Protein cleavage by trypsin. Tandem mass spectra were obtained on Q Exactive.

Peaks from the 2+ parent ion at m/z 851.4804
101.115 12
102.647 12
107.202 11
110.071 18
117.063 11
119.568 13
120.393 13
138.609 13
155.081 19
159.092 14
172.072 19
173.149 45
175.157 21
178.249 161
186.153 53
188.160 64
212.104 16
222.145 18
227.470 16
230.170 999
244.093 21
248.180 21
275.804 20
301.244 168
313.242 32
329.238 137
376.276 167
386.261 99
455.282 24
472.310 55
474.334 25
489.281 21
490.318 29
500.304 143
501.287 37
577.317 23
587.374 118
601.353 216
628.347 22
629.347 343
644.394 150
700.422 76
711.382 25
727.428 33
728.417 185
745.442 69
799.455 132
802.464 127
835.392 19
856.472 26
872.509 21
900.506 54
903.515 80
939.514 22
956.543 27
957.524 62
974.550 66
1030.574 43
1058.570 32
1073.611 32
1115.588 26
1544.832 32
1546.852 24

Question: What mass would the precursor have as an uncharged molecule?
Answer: That works out to 1700.946 Da: (m/z − 1.00728) × 2.

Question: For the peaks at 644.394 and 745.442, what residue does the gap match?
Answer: Gap: 101.048 | Match: threonine (T) | Residue mass: 101.048

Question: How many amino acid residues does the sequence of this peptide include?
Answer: Number of residues: 13.

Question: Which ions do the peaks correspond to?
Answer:
  376.276 y1+
  490.318 y2+
  587.374 y3+
  644.394 y4+
  745.442 y5+
  802.464 y6+
  903.515 y7+
  974.550 y8+
  1073.611 y9+
  329.238 b1+
  386.261 b2+
  500.304 b3+
  629.347 b4+
  728.417 b5+
  799.455 b6+
  900.506 b7+
  957.524 b8+
  1058.570 b9+
  1115.588 b10+
  727.428 y5-H2O+
  956.543 y8-H2O+
  939.514 b8-H2O+
  301.244 a1+
  472.310 a3+
  601.353 a4+
  700.422 a5+
  872.509 a7+
  1030.574 a9+
  155.081 GP internal
  172.072 GN internal
  212.104 PN internal
  244.093 NE internal
  230.170 whole tag

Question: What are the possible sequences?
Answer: (tmt)-VGNEVATGTGPNK(tmt), very high, 99%

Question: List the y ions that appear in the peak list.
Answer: y1, y2, y3, y4, y5, y6, y7, y8 and y9.

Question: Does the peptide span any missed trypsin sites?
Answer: No missed cleavages.